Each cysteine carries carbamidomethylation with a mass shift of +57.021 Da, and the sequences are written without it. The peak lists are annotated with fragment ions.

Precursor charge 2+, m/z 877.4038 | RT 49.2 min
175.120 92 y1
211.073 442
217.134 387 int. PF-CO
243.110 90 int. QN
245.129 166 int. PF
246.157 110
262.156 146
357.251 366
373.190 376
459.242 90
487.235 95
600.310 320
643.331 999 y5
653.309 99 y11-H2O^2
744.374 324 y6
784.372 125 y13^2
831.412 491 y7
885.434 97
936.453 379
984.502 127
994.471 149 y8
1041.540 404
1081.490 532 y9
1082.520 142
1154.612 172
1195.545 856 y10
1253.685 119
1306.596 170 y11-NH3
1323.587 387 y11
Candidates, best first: {"ADPFQNSYSTPGWQR": 0.99}
Formula: C78H108N22O25
Intensity explained: 59%
Protein match: DNA 3'-5' helicase (BruAb1_1408, Q57C96)
Taxon: Brucella abortus
Residues whose order the peaks leave open: A1-D2, P3-F4, P11-Q14

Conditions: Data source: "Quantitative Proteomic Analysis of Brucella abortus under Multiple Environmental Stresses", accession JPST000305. Taxon: Brucella abortus. Conditions of this sample: strain: 104-M; material: cells. The protein sample was treated with trypsin for digestion. For these measurements the instrument was Q Exactive.